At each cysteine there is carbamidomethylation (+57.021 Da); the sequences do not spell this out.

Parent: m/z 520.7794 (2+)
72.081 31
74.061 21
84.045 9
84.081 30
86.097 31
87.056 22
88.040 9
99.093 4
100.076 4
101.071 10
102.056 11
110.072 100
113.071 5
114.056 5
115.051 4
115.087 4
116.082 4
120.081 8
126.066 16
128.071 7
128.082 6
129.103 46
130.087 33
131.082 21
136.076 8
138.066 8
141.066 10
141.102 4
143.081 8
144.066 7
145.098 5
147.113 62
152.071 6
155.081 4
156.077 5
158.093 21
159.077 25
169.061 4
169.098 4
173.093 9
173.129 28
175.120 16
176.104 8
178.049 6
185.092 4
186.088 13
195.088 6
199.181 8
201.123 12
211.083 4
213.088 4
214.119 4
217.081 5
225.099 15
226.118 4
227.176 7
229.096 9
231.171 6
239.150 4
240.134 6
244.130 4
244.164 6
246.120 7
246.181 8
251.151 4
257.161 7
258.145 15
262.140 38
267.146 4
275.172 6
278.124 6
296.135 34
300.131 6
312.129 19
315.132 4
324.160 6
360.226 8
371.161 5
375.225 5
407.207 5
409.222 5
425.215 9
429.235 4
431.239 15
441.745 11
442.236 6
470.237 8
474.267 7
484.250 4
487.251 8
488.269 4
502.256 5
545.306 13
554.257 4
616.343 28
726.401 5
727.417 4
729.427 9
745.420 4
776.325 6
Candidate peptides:
  TGH(+15.99)LAANNVK, probability 60%
Peak assignments: 72.081 is immonium V | 74.061 is a_1 | 84.081 is immonium K-NH3 | 86.097 is immonium L/I | 87.056 is immonium N | 110.072 is immonium H | 129.103 is y_1-H2O | 130.087 is y_1-NH3 | 131.082 is a_2 | 141.066 is b_2-H2O | 147.113 is y_1 | 159.077 is b_2 | 246.181 is y_2 | 300.131 is internal-ANN | 312.129 is b_3 | 360.226 is y_3 | 407.207 is b_4-H2O | 409.222 is internal-H(+15.99)LAA | 425.215 is b_4 | 441.745 is y_8(2+) | 474.267 is y_4 | 545.306 is y_5 | 616.343 is y_6 | 729.427 is y_7

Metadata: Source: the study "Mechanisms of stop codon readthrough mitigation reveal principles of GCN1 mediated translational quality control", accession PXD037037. Organisms in this study: Caenorhabditis elegans and Homo sapiens. Digestion enzyme: trypsin. Measured on Q Exactive HF (HCD).